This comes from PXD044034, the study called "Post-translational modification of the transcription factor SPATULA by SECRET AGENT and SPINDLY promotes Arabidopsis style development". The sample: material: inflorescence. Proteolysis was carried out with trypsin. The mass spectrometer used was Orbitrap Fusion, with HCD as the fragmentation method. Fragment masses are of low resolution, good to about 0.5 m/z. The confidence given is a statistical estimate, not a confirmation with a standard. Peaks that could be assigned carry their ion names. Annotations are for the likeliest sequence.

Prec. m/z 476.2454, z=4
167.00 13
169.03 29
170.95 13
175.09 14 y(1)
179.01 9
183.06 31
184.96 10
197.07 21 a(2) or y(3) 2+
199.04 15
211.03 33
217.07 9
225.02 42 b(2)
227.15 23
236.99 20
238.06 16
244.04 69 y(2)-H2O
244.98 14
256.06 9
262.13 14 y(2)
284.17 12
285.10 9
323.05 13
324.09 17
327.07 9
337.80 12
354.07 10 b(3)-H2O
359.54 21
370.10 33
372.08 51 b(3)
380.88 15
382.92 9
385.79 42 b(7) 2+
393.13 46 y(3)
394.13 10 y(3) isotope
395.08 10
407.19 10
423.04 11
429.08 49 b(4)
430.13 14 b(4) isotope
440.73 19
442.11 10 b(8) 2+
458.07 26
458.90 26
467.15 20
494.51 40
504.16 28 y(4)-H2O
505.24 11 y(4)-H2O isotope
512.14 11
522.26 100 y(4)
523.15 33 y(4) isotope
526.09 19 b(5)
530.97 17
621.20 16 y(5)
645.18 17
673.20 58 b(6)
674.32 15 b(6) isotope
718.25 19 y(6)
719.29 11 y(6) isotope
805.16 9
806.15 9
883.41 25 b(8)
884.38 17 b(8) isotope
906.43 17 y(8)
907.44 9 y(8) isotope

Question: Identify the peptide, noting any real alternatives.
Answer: SHFGPFPLLTSPVEMSR 99%

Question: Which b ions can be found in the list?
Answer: b2, b3, b4, b5, b6, b7 and b8.